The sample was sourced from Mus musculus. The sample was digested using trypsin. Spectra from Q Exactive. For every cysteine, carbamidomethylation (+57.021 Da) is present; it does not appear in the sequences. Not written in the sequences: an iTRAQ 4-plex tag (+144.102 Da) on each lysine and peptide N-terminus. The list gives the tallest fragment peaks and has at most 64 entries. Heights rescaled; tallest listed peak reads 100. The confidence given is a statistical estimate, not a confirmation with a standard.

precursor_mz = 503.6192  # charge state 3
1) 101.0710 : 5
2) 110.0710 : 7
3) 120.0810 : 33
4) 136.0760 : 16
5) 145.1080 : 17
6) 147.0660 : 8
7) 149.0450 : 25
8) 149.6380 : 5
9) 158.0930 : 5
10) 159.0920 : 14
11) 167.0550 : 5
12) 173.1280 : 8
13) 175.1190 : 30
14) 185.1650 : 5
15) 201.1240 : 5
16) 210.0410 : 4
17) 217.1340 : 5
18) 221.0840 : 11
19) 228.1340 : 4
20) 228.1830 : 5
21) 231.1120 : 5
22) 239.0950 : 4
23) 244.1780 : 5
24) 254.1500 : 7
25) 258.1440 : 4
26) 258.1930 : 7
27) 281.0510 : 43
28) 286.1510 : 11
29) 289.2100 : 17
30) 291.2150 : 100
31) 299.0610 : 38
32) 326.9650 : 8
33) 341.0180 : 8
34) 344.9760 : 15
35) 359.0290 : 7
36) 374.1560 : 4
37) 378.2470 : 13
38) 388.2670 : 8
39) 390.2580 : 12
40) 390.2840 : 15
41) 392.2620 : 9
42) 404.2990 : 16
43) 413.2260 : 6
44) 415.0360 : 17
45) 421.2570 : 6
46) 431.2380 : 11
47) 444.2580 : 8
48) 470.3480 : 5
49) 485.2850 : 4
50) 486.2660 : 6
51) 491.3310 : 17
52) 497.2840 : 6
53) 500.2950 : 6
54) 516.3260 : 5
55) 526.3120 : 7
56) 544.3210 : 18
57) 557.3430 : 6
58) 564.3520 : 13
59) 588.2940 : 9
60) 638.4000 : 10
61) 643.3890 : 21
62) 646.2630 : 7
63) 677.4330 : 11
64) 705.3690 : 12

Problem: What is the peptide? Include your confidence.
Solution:
#1 VPSCPFIYIIR (0.99)

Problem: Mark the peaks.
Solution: imm F = 120.0810, imm Y = 136.0760, cleaved tag = 145.1080, y1-NH3 = 158.0930, y1 = 175.1190, b1 = 244.1780, y4 = 564.3520, b4 = 588.2940, y5 = 677.4330

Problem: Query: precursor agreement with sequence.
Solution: Calculated m/z: 503.6187; error: +1.0 ppm.

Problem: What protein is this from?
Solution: Nuclear pore complex protein Nup85 (Nup85, Q8R480), residues 48 to 58.

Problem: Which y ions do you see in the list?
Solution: y1, y4 and y5.

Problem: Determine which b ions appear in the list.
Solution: b1 and b4.